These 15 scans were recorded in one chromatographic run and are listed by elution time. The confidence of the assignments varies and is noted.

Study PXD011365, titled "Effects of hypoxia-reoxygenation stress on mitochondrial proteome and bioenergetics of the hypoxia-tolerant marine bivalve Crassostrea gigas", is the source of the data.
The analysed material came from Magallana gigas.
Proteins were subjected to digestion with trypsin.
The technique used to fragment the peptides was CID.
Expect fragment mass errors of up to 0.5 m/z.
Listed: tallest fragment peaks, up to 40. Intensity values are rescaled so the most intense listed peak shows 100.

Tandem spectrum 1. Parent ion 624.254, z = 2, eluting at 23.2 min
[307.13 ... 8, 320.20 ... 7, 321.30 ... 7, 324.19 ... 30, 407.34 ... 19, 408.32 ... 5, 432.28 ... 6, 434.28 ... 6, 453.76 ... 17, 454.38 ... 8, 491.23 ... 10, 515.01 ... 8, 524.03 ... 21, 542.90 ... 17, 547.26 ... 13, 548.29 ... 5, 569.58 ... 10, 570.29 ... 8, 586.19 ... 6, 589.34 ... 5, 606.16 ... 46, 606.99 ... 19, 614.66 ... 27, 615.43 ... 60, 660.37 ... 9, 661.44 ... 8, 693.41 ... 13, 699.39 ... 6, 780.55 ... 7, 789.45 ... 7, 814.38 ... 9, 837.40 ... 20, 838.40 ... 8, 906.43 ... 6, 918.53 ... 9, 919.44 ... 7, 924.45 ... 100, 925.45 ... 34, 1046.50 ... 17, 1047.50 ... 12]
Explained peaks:
321.30 y2 +C[Propionamide]K
434.28 y3 +I
606.16 y5 +GD
693.41 y6 +S
780.55 y7 +S
837.40 y8 +G
924.45 y9 +S
542.90 y10²⁺ +C[Carbamidomethyl]
324.19 b2 +YC[Carbamidomethyl]
699.39 b7
814.38 b8 +D
589.34 y5-NH3
906.43 y9-H2O
453.76 y9-H2O²⁺
307.13 b2-NH3
615.43 precursor-H2O²⁺
606.99 y5 13C
838.40 y8 13C
925.45 y9 13C
First choice: YC[Carbamidomethyl]SGSSGDIC[Propionamide]K (75%)

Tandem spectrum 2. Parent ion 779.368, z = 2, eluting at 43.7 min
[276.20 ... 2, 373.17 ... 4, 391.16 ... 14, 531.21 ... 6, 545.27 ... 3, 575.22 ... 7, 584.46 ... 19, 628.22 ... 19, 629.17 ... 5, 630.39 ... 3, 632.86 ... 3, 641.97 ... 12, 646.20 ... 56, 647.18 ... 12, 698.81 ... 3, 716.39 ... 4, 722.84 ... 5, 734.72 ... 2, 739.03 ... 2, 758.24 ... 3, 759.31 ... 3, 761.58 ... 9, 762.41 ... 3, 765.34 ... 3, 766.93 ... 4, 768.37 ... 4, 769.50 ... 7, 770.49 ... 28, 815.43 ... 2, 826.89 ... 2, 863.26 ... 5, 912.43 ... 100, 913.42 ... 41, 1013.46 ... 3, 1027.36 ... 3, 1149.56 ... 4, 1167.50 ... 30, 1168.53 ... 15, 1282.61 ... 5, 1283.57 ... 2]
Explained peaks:
531.21 y4
758.24 y7 +GAV
815.43 y8 +G
912.43 y9 +P
1013.46 y10 +T
1167.50 y12 +PG
584.46 y12²⁺
1282.61 y13 +D
641.97 y13²⁺
276.20 b2 +C[Propionamide]T
391.16 b3 +D
545.27 b5 +PG
646.20 b6 +T
1027.36 b11
1149.56 y12-H2O
575.22 y12-H2O²⁺
632.86 y13-H2O²⁺
373.17 b3-H2O
628.22 b6-H2O
770.49 precursor-H2O²⁺
647.18 b6 13C
913.42 y9 13C
1168.53 y12 13C
1283.57 y13 13C
First choice: C[Propionamide]TDPGTPGGAVQEVR (75%)

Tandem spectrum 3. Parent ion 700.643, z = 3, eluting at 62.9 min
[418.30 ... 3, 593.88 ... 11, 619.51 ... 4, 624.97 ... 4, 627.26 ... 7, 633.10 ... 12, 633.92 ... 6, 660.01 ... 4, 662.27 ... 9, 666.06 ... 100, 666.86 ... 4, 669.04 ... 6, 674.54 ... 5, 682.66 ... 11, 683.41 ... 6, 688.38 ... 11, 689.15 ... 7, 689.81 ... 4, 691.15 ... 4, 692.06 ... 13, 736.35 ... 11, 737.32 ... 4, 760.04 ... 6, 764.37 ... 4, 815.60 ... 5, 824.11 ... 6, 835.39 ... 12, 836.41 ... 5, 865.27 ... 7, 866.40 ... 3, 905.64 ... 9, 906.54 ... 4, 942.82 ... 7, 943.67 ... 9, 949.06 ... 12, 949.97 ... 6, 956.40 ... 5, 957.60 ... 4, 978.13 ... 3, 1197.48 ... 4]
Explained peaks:
736.35 y6
835.39 y7 +V
418.30 y7²⁺
669.04 y12²⁺
764.37 b6
633.10 b11²⁺
682.66 b12²⁺ +V
737.32 y6 13C
836.41 y7 13C
First choice: EKNNN[Deamidated]YSADDIVC[Carbamidomethyl]QETAK (25%) or EKNN[Deamidated]NYSADDIVC[Carbamidomethyl]QETAK (20%) or EKN[Deamidated]NNYSADDIVC[Carbamidomethyl]QETAK (20%)
Localization is not certain.

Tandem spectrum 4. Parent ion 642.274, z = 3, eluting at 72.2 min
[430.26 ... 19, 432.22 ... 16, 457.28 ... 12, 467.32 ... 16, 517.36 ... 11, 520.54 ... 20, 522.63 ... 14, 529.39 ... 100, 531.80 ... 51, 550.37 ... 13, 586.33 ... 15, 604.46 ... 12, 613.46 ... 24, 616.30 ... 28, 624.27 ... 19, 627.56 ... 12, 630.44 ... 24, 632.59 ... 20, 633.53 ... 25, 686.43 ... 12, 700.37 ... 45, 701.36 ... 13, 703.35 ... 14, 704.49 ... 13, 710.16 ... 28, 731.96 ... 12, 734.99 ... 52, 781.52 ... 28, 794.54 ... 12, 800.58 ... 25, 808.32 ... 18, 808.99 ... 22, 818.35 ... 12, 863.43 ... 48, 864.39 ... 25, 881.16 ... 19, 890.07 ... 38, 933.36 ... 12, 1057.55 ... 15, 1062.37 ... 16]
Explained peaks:
457.28 y3 +FYK
586.33 y4 +E
700.37 y5 +N
863.43 y6 +Y
432.22 y6²⁺
517.36 b4
616.30 b5 +V
703.35 b6 +S
818.35 b7 +D
933.36 b8 +D
467.32 b8²⁺
1062.37 b9 +E
531.80 b9²⁺
613.46 b10²⁺ +Y
734.99 b12²⁺ +NE
808.32 b13²⁺ +F
890.07 b14²⁺ +Y
604.46 b10-H2O²⁺
701.36 y5 13C
864.39 y6 13C
First choice: [Carbamidomethyl]-KTDDVSDDEYNEFYK (55%)

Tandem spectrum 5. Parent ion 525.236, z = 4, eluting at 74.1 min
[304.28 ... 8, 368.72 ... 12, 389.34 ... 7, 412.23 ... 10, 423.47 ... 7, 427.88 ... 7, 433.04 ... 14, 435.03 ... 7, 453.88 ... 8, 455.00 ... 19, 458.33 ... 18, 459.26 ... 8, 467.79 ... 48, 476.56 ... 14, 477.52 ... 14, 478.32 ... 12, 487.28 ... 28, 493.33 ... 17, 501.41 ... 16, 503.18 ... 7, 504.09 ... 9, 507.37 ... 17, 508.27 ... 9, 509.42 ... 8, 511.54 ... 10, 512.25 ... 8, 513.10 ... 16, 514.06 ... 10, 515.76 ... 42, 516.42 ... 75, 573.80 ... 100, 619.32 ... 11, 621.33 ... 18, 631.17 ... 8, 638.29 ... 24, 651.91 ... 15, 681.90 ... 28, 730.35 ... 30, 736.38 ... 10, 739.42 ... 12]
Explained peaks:
423.47 y7²⁺
516.42 y9²⁺ +GE
573.80 y10²⁺ +N[Deamidated]
638.29 y11²⁺ +E
681.90 y12²⁺ +S
739.42 y13²⁺ +D
304.28 b2 +RF
458.33 b4 +PG
621.33 b5 +Y
736.38 b6 +D
368.72 b6²⁺
412.23 b7²⁺ +S
First choice: RFPGYDSEN[Deamidated]GEFSAEVHR (90%)
Modifications: deamidation on N9

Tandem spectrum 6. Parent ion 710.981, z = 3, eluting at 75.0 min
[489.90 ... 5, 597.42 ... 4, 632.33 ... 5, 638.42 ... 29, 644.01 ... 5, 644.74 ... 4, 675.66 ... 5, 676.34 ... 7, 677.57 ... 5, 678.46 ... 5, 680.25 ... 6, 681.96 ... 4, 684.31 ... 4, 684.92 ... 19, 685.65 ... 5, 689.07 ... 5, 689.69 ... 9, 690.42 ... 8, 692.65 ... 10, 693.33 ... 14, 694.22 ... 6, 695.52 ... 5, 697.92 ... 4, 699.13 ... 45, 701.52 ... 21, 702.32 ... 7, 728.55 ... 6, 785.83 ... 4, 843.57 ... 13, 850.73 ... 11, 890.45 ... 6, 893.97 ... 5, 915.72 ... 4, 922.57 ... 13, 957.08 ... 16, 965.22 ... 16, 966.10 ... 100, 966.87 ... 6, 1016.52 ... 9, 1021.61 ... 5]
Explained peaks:
597.42 y10²⁺
728.55 y12²⁺ +FD
785.83 y13²⁺ +D
843.57 y14²⁺ +N[Deamidated]
893.97 y15²⁺ +T
922.57 y16²⁺ +G
966.10 y17²⁺ +S
1016.52 y18²⁺ +T
676.34 b7
957.08 y17-H2O²⁺
First choice: VTSGTN[Deamidated]DFDKSPWC[Carbamidomethyl]TETGK (95%)
Modifications: deamidation on N6 and carbamidomethylation on C14
Protein: Tetraspanin (A0A8W8KQ10)
Organism: Magallana gigas

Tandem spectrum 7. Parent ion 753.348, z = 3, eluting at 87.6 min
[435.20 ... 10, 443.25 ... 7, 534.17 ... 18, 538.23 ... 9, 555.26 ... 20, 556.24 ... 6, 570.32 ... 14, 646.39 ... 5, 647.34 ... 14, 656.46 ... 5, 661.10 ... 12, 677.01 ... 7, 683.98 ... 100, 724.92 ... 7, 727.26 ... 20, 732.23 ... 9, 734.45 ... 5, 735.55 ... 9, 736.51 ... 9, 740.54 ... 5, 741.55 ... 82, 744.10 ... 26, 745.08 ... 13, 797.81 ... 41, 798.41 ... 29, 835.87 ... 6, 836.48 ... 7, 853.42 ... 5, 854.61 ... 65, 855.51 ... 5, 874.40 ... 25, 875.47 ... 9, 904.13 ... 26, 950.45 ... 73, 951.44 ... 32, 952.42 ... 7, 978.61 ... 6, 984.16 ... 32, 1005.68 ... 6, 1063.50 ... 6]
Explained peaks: -
First choice: not identified

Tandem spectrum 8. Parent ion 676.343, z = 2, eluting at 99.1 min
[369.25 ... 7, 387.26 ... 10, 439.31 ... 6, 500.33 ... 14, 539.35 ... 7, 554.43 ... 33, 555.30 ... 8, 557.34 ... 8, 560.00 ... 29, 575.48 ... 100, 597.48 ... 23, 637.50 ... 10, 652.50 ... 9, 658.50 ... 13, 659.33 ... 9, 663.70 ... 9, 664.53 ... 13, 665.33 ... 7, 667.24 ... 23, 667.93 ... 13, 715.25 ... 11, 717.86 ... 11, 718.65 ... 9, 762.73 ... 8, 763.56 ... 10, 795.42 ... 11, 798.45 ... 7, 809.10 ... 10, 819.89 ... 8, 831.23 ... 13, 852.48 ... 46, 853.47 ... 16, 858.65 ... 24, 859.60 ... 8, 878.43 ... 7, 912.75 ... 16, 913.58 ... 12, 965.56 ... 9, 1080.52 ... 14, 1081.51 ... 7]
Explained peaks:
439.31 y3 +YTR
554.43 y4 +D
795.42 y6 +LQ
852.48 y7 +G
965.56 y8 +L
1080.52 y9 +D
597.48 y10²⁺ +I
387.26 b4
500.33 b5 +L
557.34 b6 +G
798.45 b8 +LQ
369.25 b4-H2O
539.35 b6-H2O
652.50 b7-H2O
667.24 precursor-H2O²⁺
555.30 y4 13C
853.47 y7 13C
1081.51 y9 13C
First choice: SAIDLGLQDYTR (99%)
Modifications: none
Cleavage: one end was not made by the enzyme

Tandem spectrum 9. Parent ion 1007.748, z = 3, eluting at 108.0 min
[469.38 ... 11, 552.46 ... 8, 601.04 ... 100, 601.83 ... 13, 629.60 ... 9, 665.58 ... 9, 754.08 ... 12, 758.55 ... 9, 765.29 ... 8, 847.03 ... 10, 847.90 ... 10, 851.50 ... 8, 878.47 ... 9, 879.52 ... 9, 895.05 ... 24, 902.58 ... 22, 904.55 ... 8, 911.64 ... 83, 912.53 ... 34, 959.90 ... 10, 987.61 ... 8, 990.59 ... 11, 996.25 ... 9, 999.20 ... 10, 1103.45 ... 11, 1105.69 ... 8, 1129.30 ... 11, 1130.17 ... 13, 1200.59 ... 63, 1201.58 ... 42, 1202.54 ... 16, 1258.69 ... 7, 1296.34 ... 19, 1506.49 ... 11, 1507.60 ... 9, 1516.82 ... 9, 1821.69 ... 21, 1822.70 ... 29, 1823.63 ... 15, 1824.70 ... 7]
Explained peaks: -
First choice: not identified

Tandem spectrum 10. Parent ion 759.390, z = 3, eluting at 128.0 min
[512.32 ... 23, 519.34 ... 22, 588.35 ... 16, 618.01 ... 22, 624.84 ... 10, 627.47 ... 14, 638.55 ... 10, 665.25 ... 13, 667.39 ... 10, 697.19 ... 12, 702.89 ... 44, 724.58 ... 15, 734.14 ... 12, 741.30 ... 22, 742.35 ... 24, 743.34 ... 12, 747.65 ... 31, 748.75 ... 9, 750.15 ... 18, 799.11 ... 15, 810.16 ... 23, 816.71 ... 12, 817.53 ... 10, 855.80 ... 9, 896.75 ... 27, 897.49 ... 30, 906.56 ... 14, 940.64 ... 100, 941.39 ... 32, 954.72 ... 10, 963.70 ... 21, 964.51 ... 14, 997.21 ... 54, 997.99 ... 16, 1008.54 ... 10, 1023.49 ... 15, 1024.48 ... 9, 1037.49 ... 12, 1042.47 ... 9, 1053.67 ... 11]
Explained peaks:
667.39 y5
1023.49 y8 +PC[Carbamidomethyl]V
618.01 y10²⁺ +PN
810.16 y13²⁺ +IRD
940.64 y15²⁺ +SC[Propionamide]
997.21 y16²⁺ +L
1053.67 y17²⁺ +L
702.89 y17³⁺
1042.47 b9
627.47 b11²⁺ or y15³⁺
1024.48 y8 13C
First choice: GLLLSC[Propionamide]IRDPNPC[Carbamidomethyl]VFFEPK (40%)

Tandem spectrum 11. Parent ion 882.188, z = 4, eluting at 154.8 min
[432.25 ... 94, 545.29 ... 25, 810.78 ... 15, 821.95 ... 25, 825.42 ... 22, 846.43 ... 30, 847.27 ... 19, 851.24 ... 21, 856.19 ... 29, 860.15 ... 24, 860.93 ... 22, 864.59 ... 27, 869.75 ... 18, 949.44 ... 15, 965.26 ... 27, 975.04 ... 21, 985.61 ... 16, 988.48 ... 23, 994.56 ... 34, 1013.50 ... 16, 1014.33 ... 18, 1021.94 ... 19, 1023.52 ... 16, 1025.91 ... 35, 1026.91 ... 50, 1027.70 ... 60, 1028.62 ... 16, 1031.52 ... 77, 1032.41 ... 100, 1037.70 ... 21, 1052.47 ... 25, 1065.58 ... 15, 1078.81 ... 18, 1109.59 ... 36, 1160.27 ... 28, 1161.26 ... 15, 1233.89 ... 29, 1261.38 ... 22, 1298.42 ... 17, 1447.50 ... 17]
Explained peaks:
432.25 y3 +PC[Carbamidomethyl]R
545.29 y4 +L
1014.33 y27³⁺
1109.59 y30³⁺ +TLA
975.04 b20²⁺
1031.52 y17²⁺ or b21²⁺
First choice: TVTLASPSN[Deamidated]GVEHGLAALTQIEEFEEQQLPC[Carbamidomethyl]R (55%) or TVTLASPSNGVEHGLAALTQIEEFEEQQLPC[Carbamidomethyl]R at M+1 (30%) or TVTLASPSNGVEHGLAALTQ[Deamidated]IEEFEEQQLPC[Carbamidomethyl]R (5%)
The extra dalton could be deamidation or an isotope peak.

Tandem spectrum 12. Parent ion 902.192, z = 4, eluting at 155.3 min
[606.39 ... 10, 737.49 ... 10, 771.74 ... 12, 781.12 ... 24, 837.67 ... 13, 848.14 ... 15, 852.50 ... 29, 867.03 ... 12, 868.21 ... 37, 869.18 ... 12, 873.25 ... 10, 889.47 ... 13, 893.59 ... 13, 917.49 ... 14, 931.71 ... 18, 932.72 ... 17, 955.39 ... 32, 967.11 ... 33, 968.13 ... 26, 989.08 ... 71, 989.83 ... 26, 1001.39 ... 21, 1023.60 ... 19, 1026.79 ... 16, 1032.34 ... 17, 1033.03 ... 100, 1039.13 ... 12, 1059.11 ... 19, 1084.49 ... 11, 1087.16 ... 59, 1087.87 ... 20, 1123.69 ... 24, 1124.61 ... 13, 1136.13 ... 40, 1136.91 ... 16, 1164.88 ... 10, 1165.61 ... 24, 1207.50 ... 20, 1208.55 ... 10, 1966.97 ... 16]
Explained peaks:
1207.50 y11
867.03 y16²⁺
931.71 y17²⁺ +E
967.11 y18²⁺ +A
1023.60 y19²⁺ +I
1059.11 y20²⁺ +A
1123.69 y21²⁺ +E
1084.49 y30³⁺
606.39 b5
781.12 b14²⁺
837.67 b15²⁺ +I
873.25 b16²⁺ +A
1087.16 b20-H2O²⁺
1208.55 y11 13C
First choice: ELLHIVGC[Propionamide]HSSIEAIAEEMGAHPATSIEETGFR (35%)

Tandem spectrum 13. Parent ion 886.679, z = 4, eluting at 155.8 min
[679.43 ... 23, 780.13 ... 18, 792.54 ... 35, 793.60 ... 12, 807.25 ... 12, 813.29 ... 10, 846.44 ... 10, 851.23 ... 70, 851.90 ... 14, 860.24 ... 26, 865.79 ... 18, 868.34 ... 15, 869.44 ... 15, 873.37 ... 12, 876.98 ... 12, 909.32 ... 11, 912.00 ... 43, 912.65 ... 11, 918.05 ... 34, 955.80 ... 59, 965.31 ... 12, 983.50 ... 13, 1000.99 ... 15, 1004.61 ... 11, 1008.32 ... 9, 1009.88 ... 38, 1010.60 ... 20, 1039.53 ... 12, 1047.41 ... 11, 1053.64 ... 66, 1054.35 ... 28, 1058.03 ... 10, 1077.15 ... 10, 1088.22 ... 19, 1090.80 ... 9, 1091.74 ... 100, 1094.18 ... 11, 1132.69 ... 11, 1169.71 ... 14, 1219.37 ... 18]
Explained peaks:
679.43 y5
792.54 y6 +L
851.90 y21³⁺
1088.22 b18²⁺
1169.71 b19²⁺ +Y
851.23 b21³⁺ +VN
918.05 b23³⁺ +TV
955.80 b24³⁺ +L
1009.88 b25³⁺ +Y
1053.64 b26³⁺ +M
1219.37 b20²⁺ or y20²⁺
793.60 y6 13C
First choice: TKPEHYFSDDEIRENPSEYVNTVLYMLPR at M+1 (85%)
Modifications: none

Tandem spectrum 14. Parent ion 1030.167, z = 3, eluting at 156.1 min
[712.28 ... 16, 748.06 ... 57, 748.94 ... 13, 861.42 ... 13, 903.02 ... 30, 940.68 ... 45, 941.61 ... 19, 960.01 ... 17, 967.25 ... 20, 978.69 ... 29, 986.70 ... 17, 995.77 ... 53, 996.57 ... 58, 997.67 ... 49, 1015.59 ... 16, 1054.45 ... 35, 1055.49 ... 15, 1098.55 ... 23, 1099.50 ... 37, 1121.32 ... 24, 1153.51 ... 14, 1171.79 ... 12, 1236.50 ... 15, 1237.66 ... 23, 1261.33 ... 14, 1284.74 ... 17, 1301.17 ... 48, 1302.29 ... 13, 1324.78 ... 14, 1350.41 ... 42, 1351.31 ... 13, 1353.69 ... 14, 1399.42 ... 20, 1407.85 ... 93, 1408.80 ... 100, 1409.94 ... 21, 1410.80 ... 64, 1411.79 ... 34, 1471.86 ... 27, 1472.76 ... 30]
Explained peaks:
1054.45 y9
1153.51 y10 +V
1284.74 y11 +M
995.77 y17²⁺
1121.32 y19²⁺ +HI
940.68 y24³⁺
1098.55 b9
712.28 b12²⁺ +PEV
903.02 b15²⁺ +AFY
1171.79 b20²⁺
1236.50 b21²⁺ +E
1350.41 b23²⁺ +EV
1407.85 b24²⁺ +D
1471.86 b25²⁺ +Q
748.06 b13²⁺ or y19³⁺
1324.78 y22²⁺ or b11
1055.49 y9 13C
First choice: [Carbamidomethyl]-VLNGEYDHIPEVAFYMVGHIEEVDQK (55%)

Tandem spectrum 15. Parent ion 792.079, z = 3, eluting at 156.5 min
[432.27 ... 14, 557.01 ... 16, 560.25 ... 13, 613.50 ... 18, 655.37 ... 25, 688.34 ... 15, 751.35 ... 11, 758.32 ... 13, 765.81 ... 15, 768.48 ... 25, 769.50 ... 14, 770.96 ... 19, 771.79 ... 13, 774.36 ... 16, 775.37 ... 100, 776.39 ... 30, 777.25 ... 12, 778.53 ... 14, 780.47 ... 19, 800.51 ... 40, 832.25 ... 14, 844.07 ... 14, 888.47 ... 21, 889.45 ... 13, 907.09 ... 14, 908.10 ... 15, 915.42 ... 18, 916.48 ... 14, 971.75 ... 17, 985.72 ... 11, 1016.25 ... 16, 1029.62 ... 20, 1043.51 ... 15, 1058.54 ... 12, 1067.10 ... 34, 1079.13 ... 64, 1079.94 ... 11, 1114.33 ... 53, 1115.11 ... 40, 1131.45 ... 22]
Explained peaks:
432.27 y4
560.25 y5 +Q
688.34 y6 +Q
775.37 y7 +S
888.47 y8 +I
1131.45 y10 +DQ
1067.10 y19²⁺
655.37 b6
768.48 b7 +L
915.42 b8 +F
1043.51 b9 +Q
800.51 b14²⁺
844.07 b15²⁺ +S
908.10 b16²⁺ +Q
1029.62 b18²⁺ +QD
1079.13 b19²⁺ +V
1114.33 b20²⁺ +A
758.32 y7-NH3
751.35 b7-NH3
613.50 b11-H2O²⁺
769.50 b7 13C
776.39 y7 13C
889.45 y8 13C
916.48 b8 13C
First choice: [Carbamidomethyl]-ALDLNALFQSIDQISQQDVAK (30%) or ALD[Carbamidomethyl]LNALFQSIDQISQQDVAK (10%)
Localization is not certain.